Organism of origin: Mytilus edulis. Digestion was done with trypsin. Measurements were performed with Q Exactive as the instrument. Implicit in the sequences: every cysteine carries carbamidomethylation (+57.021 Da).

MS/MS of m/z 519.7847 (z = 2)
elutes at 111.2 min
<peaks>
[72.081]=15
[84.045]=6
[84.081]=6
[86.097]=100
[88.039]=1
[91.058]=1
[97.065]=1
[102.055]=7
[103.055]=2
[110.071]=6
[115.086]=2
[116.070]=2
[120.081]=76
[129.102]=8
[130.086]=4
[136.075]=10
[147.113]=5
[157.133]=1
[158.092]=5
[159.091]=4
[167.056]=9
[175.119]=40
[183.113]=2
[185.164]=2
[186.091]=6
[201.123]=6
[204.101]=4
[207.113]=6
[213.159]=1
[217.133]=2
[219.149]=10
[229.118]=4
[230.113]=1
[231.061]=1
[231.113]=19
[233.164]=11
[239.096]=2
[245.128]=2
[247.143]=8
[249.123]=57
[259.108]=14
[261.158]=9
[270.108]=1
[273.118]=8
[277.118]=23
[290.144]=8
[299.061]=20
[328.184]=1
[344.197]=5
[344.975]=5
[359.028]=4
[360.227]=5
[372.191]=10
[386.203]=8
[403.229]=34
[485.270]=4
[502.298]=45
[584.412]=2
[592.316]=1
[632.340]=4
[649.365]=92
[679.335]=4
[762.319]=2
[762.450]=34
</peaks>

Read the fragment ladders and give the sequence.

Precursor at m/z 519.7847 and 2+, hence neutral mass 1037.555 Da.

From the C-terminus, the y series, with water plus one proton (19.018) as its origin:
y1 175.119: +156.101 = R
y2 290.144: +115.025 = D
y3 403.229: +113.085 = L/I
y4 502.298: +99.069 = V
y5 649.365: +147.067 = F
y6 762.450: +113.085 = L/I
From the end of the y ladder to the whole peptide (MH+): 276.11 = possibly E + F (order not shown)

Result: [276.11 Da]LFVLDR, incomplete where a mass is shown. Read L as L or I.

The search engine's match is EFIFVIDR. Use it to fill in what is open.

276.11 Da is EF, whose residues add up to 276.111.
Peptide mass: 1037.555 Da (calculated).

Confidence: 99%
Ion assignments:
72.081 → V immonium
84.045 → E-H2O immonium
86.097 → L/I immonium
88.039 → D immonium
102.055 → a1
120.081 → F immonium
158.092 → y1-NH3
175.119 → y1
185.164 → internal-VI-CO
201.123 → internal-ID-CO
213.159 → internal-VI
219.149 → internal-FV-CO
229.118 → internal-ID
233.164 → internal-FI-CO
247.143 → internal-FV
249.123 → a2
259.108 → b2-H2O
261.158 → internal-FI
273.118 → y2-NH3
277.118 → b2
290.144 → y2
328.184 → internal-VID
360.227 → internal-IFV
372.191 → b3-H2O
386.203 → y3-NH3
403.229 → y3
485.270 → y4-NH3
502.298 → y4
632.340 → y5-NH3
649.365 → y5
762.450 → y6